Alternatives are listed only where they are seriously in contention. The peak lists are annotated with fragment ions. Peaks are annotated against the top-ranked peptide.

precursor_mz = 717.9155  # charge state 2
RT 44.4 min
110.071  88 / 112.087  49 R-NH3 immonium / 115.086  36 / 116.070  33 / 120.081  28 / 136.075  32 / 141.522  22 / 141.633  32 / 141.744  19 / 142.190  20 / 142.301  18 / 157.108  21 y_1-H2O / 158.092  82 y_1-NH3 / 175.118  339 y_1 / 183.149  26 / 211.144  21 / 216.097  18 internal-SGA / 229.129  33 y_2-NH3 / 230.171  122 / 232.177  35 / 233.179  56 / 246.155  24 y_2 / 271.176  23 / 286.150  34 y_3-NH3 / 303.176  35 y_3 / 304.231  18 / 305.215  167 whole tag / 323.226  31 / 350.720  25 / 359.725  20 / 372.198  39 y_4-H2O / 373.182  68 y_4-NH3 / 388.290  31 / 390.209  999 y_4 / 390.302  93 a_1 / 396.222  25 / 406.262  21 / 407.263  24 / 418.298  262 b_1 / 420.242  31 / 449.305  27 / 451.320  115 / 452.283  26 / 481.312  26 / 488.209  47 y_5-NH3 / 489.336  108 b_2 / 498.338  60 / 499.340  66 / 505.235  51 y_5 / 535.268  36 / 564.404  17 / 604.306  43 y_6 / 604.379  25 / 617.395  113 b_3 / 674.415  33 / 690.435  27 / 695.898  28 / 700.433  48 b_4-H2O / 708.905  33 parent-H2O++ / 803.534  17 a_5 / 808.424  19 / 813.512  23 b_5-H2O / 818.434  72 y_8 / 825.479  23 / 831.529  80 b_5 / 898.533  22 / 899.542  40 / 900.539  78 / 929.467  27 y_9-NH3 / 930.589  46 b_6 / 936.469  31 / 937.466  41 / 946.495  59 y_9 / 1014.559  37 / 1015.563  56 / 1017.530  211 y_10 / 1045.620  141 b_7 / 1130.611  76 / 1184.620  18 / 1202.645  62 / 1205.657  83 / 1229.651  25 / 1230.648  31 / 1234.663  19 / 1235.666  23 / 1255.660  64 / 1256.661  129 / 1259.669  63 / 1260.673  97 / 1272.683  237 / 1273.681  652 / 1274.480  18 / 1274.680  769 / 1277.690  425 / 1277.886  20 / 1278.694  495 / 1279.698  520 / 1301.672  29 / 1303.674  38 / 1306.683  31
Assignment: (+304.21)-LAQTLVDSGAR (confidence 99%)
Modifications: a TMTpro tag on the N-terminus | Chemical formula: C55[13C]7H108N16[15N]2O20 | Calculated monoisotopic mass: 1433.8163 Da | Mass error: +0.1 ppm | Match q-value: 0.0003 | From protein: Zinc finger protein 618 (ZNF618, Q5T7W0) | Location: 495-505 | Protein's organism: Homo sapiens | Order taken from the database: T4-L5

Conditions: Sample: Homo sapiens. Conditions of this sample: material: cells. Proteolysis: trypsin. Precursors were fragmented using HCD.